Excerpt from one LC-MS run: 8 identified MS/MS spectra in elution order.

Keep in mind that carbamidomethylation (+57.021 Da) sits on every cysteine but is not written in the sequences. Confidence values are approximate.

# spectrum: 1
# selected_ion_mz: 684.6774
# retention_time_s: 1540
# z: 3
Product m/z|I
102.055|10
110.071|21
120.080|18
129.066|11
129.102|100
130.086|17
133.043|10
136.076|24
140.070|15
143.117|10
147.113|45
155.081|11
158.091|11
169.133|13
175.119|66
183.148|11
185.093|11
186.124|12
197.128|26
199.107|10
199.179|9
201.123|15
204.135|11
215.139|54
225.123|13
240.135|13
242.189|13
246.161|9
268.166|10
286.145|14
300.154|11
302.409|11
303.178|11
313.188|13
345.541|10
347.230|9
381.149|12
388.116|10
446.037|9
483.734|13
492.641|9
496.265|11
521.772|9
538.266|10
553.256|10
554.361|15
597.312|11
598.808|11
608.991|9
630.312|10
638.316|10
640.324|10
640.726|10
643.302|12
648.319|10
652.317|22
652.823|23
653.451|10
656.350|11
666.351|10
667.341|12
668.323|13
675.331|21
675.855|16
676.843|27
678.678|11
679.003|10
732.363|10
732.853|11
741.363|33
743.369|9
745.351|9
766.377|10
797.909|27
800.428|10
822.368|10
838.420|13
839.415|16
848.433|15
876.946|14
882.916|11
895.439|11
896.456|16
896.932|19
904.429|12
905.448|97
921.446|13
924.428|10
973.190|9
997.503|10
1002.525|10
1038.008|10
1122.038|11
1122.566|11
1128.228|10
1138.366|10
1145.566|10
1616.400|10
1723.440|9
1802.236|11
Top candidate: ELGGTLEYRHGQWVNHR (confident)
Neutral mass: 2051.010 Da
Explained peaks: 102.06 is a1, 110.07 is immonium H, 136.08 is immonium Y, 158.09 is y1-NH3, 175.12 is y1, 215.14 is a2, 225.12 is b2-H2O, 300.15 is b3, 668.32 is y10-NH3++, 676.84 is y10++, 678.68 is precursor-H2O+++, 679.00 is precursor-NH3+++, 732.36 is y11-H2O++, 732.85 is y11-NH3++, 741.36 is y11++, 797.91 is y12++, 839.42 is y6, 848.43 is y13++, 876.95 is y14++, 896.46 is y7, 896.93 is y15-NH3++, 905.45 is y15++

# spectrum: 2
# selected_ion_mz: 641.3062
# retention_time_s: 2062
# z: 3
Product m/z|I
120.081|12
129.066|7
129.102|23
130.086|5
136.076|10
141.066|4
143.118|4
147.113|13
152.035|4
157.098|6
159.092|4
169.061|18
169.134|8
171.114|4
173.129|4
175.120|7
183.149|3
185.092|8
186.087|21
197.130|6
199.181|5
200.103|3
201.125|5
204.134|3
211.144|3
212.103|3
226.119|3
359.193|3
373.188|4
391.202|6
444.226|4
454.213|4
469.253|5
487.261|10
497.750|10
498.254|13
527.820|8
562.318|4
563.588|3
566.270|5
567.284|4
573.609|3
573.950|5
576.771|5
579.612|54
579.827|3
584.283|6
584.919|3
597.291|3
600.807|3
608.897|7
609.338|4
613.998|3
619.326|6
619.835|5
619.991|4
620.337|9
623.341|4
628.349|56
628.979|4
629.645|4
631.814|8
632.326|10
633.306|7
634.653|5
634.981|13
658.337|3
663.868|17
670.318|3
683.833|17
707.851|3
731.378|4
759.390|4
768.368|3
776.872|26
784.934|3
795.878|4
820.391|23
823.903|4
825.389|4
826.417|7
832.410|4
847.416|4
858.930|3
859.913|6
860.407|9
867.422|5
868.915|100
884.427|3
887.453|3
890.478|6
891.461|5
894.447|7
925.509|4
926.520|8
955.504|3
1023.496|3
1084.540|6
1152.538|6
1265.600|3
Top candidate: GQPSWTIEEYARNAGDK (confident)
Neutral mass: 1920.897 Da
Explained peaks: 129.10 is y1-H2O, 130.09 is y1-NH3, 136.08 is immonium Y, 147.11 is y1, 159.09 is immonium W, 169.06 is b2-NH3, 186.09 is b2, 576.77 is y10++, 579.61 is y15+++, 633.31 is y11++, 683.83 is y12++, 731.38 is y7, 768.37 is y13-NH3++, 776.87 is y13++, 820.39 is y14++, 859.91 is y15-H2O++, 860.41 is y15-NH3++, 868.92 is y15++, 894.45 is y8, 1023.50 is y9, 1152.54 is y10, 1265.60 is y11

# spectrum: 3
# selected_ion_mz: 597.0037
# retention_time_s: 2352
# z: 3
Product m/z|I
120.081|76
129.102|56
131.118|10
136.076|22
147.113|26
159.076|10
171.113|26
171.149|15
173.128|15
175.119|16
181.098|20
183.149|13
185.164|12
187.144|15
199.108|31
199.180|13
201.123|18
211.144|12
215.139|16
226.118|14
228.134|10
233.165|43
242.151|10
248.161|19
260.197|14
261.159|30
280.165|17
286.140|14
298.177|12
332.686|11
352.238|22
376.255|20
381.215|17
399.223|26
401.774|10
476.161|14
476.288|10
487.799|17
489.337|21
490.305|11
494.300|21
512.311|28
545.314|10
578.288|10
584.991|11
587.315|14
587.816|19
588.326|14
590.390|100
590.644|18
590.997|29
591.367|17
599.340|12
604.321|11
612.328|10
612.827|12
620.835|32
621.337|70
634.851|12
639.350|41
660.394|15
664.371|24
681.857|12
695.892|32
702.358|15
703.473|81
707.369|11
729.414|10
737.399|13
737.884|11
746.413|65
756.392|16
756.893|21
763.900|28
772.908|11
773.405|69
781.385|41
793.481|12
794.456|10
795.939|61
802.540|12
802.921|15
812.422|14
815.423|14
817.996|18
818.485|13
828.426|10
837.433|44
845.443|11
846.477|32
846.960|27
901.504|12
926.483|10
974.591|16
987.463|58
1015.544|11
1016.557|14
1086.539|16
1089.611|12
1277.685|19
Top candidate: PTVTISTDGDVITIKTK (confident)
Neutral mass: 1787.989 Da
Explained peaks: 129.10 is y1-H2O, 147.11 is y1, 171.11 is a2, 173.13 is int(TV-CO), 181.10 is b2-H2O, 187.14 is int(TI-CO), 199.11 is b2, 201.12 is int(TV), 215.14 is int(TI), 248.16 is y2, 280.17 is b3-H2O, 298.18 is b3, 352.24 is y6++, 376.26 is y3, 381.22 is b4-H2O, 399.22 is b4, 401.77 is y7++, 487.80 is y9++, 489.34 is y4, 494.30 is b5-H2O, 512.31 is b5, 545.31 is y10++, 587.32 is y11-NH3++, 587.82 is y11-NH3++ isotope, 590.39 is y5, 591.00 is precursor-H2O+++, 599.34 is b6, 639.35 is y12++, 695.89 is y13++, 703.47 is y6, 746.41 is y14++, 795.94 is y15++, 802.54 is y7, 815.42 is b8, 846.48 is y16++, 974.59 is y9, 987.46 is b10, 1086.54 is b11, 1089.61 is y10, 1277.69 is y12

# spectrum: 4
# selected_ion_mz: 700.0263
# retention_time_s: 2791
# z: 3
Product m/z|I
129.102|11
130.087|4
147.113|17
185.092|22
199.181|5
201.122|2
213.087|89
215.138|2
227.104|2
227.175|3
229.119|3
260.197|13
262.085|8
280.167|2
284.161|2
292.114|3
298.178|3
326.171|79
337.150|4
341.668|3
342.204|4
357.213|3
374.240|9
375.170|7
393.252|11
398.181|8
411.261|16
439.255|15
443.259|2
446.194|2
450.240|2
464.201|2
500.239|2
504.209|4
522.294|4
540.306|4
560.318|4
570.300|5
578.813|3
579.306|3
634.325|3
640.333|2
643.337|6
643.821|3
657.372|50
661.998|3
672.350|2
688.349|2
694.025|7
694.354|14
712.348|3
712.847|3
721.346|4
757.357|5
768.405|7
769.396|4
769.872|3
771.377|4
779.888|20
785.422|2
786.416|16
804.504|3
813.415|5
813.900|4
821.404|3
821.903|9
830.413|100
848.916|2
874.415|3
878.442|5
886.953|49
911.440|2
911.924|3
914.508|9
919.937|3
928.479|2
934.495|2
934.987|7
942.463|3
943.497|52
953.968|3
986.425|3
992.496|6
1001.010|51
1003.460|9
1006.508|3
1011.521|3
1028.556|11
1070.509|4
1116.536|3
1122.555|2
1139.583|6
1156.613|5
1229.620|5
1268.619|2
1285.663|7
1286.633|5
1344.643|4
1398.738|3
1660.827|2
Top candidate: PDLITCLEQNKEPWNIK (confident)
Neutral mass: 2097.057 Da
Explained peaks: 129.10 is y1-H2O, 130.09 is y1-NH3, 147.11 is y1, 185.09 is a2, 199.18 is int(LI-CO), 201.12 is int(DL-CO), 213.09 is b2, 215.14 is int(IT), 227.10 is int(EP), 227.18 is int(LI), 229.12 is int(DL), 260.20 is y2, 262.09 is int(TC), 298.18 is a3, 326.17 is b3, 342.20 is int(DLI), 357.21 is y3-NH3, 374.24 is y3, 375.17 is int(ITC), 398.18 is int(PWN), 411.26 is a4, 439.26 is b4, 504.21 is int(TCLE), 522.29 is b5-H2O, 540.31 is b5, 560.32 is y4, 570.30 is y9-NH3++, 578.81 is y9++, 634.33 is y10-H2O++, 643.34 is y10++, 657.37 is y5, 694.03 is precursor-H2O+++, 694.35 is precursor-NH3+++, 712.35 is b12-H2O++, 712.85 is b12-NH3++, 721.35 is b12++, 768.41 is y6-H2O, 769.40 is y6-NH3, 769.87 is b13++, 771.38 is y12-NH3++, 779.89 is y12++, 785.42 is a7, 786.42 is y6, 813.42 is b7, 821.40 is y13-H2O++, 821.90 is y13-NH3++, 830.41 is y13++, 878.44 is y14-NH3++, 886.95 is y14++, 914.51 is y7, 919.94 is b15++, 934.50 is y15-H2O++, 934.99 is y15-NH3++, 942.46 is b8, 943.50 is y15++, 992.50 is y16-NH3++, 1001.01 is y16++, 1011.52 is y8-NH3, 1028.56 is y8, 1070.51 is b9, 1139.58 is y9-NH3, 1156.61 is y9, 1268.62 is y10-NH3, 1285.66 is y10, 1398.74 is y11

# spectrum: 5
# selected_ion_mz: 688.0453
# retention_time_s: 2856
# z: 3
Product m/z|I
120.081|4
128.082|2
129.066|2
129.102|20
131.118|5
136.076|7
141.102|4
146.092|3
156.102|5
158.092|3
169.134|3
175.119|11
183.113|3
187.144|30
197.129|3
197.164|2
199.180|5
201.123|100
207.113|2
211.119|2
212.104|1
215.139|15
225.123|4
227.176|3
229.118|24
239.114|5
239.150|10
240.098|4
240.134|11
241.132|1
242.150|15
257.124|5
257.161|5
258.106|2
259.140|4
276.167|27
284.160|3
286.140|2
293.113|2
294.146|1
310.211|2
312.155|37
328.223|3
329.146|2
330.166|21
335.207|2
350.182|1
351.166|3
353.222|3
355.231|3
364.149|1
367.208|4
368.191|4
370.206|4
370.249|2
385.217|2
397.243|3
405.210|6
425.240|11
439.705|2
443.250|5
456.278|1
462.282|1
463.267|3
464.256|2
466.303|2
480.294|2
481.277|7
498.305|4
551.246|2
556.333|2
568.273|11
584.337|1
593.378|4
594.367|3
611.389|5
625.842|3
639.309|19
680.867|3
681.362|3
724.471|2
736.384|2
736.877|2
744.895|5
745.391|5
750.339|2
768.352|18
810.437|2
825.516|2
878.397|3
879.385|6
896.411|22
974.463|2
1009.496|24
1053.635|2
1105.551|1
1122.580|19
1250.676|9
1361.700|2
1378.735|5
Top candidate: DITILQQKLLQEAYETR (confident)
Neutral mass: 2061.114 Da
Explained peaks: 136.08 is immonium Y, 158.09 is y1-NH3, 175.12 is y1, 187.14 is int(IT-CO), 197.13 is int(IT-H2O), 199.18 is int(IL-CO), 201.12 is a2, 215.14 is int(IT), 227.18 is int(IL), 229.12 is b2, 240.10 is int(QE-H2O), 242.15 is int(LQ), 257.12 is int(QQ), 257.16 is int(QK), 258.11 is int(QE), 259.14 is y2-NH3, 276.17 is y2, 293.11 is int(YE), 310.21 is int(ITI-H2O), 312.16 is b3-H2O, 328.22 is int(ITI), 329.15 is int(QEA), 330.17 is b3, 355.23 is int(ILQ), 364.15 is int(EAY), 370.21 is int(LQQ), 385.22 is int(QQK), 405.21 is y3, 425.24 is b4-H2O, 439.71 is y7-H2O++, 443.25 is b4, 456.28 is int(TILQ), 498.31 is int(LQQK), 551.25 is y4-NH3, 556.33 is b5, 568.27 is y4, 625.84 is y10++, 639.31 is y5, 680.87 is y11-H2O++, 681.36 is y11-NH3++, 744.90 is y12-H2O++, 745.39 is y12-NH3++, 750.34 is y6-H2O, 768.35 is y6, 810.44 is y13++, 878.40 is y7-H2O, 879.39 is y7-NH3, 896.41 is y7, 1009.50 is y8, 1053.64 is b9, 1105.55 is y9-NH3, 1122.58 is y9, 1250.68 is y10, 1361.70 is y11-NH3, 1378.74 is y11

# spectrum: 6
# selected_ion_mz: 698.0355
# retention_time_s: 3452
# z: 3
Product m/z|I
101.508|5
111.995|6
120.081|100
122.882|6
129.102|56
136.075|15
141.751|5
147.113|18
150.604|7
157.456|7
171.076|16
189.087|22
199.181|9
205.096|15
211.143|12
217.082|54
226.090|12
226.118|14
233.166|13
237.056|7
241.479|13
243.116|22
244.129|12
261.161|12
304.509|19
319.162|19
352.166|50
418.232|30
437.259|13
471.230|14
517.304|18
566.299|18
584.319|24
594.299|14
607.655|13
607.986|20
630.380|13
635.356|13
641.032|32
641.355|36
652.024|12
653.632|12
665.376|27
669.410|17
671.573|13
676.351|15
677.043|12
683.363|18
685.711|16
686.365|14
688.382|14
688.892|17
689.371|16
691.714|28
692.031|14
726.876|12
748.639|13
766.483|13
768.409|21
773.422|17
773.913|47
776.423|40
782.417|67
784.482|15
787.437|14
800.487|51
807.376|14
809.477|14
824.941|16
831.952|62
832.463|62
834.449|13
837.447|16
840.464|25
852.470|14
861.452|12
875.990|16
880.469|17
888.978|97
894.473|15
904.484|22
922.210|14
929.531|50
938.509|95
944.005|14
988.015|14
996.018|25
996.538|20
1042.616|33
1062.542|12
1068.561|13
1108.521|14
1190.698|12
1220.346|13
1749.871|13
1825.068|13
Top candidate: TDVNVQELFHMLLNYKK (probable)
Neutral mass: 2091.085 Da
Explained peaks: 120.08 is immonium F, 129.10 is y1-H2O, 136.08 is immonium Y, 147.11 is y1, 189.09 is a2, 217.08 is b2, 692.03 is precursor-H2O+++, 773.42 is y12-H2O++, 773.91 is y12-NH3++, 782.42 is y12++, 831.95 is y13++, 880.47 is y14-NH3++, 888.98 is y14++, 938.51 is y15++, 996.02 is y16++

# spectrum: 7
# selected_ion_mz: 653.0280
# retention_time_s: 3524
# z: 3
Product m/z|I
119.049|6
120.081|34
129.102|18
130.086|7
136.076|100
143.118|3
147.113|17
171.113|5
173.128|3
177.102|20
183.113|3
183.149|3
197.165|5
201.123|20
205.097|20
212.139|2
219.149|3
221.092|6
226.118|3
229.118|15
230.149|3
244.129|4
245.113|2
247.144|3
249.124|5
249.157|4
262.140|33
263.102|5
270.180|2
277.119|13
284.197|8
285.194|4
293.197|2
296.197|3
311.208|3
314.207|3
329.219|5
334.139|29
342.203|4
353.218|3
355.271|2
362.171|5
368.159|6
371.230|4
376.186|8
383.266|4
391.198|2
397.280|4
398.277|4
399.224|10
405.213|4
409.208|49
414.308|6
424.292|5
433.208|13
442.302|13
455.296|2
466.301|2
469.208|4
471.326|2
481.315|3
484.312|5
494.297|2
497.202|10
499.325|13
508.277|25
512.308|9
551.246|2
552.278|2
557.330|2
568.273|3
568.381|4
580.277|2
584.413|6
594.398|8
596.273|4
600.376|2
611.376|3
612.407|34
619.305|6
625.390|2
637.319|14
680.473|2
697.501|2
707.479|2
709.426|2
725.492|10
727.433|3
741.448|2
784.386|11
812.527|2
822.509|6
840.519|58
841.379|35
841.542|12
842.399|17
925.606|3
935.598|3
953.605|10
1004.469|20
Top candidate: KTVIGLLDIYGFEVFDK (confident)
Neutral mass: 1956.062 Da
Explained peaks: 120.08 is immonium F, 129.10 is y1-H2O, 130.09 is y1-NH3, 136.08 is immonium Y, 143.12 is int(IG-CO), 147.11 is y1, 171.11 is int(IG), 173.13 is int(TV-CO), 177.10 is int(GF-CO), 183.11 is int(TV-H2O), 201.12 is int(TV), 205.10 is int(GF), 212.14 is b2-H2O, 219.15 is int(VF-CO), 221.09 is int(YG), 229.12 is int(LD), 230.15 is b2, 244.13 is y2-H2O, 245.11 is y2-NH3, 247.14 is int(VF), 249.12 is int(FE-CO), 262.14 is y2, 263.10 is int(FD), 270.18 is int(VIG), 277.12 is int(FE), 284.20 is int(IGL), 296.20 is int(TVI-H2O), 311.21 is b3-H2O, 314.21 is int(TVI), 329.22 is b3, 334.14 is int(GFE), 342.20 is int(LLD), 362.17 is int(VFD), 368.16 is int(YGF), 371.23 is int(TVIG), 376.19 is int(FEV), 383.27 is int(VIGL), 391.20 is y3-H2O, 397.28 is int(IGLL), 399.22 is int(GLLD), 409.21 is y3, 414.31 is a4, 424.29 is b4-H2O, 433.21 is int(GFEV), 442.30 is b4, 471.33 is a5, 481.32 is b5-H2O, 497.20 is int(YGFE), 499.33 is b5, 508.28 is y4, 584.41 is a6, 594.40 is b6-H2O, 612.41 is b6, 619.31 is y5-H2O, 637.32 is y5, 697.50 is a7, 707.48 is b7-H2O, 725.49 is b7, 784.39 is y6, 812.53 is a8, 822.51 is b8-H2O, 840.52 is b8, 925.61 is a9, 935.60 is b9-H2O, 953.61 is b9, 1004.47 is y8

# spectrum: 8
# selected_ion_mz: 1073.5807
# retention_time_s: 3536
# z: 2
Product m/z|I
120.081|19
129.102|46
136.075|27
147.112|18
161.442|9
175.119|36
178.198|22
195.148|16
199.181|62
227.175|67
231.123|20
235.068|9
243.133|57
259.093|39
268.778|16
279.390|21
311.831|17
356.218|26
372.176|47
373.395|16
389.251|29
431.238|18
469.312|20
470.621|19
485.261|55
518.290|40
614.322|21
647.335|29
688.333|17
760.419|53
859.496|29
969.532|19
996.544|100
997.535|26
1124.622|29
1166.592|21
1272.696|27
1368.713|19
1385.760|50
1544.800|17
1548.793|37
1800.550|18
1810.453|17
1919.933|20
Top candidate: ILEELYNFKHVIEELTR (confident)
Neutral mass: 2145.147 Da
Explained peaks: 120.08 is immonium F, 136.08 is immonium Y, 175.12 is y1, 199.18 is a2, 227.18 is b2, 243.13 is int(LE), 259.09 is int(EE), 356.22 is b3, 372.18 is int(LEE), 389.25 is y3, 485.26 is b4, 518.29 is y4, 647.34 is y5, 760.42 is y6, 859.50 is y7, 996.54 is y8, 1368.71 is b11-H2O, 1385.76 is y11

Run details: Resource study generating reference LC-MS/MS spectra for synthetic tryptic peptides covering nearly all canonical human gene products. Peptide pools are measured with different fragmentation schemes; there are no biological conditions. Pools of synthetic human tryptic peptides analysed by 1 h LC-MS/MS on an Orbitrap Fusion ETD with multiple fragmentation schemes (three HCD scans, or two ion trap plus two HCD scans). Fragmentation method: HCD. Sample: chemically synthesised peptides.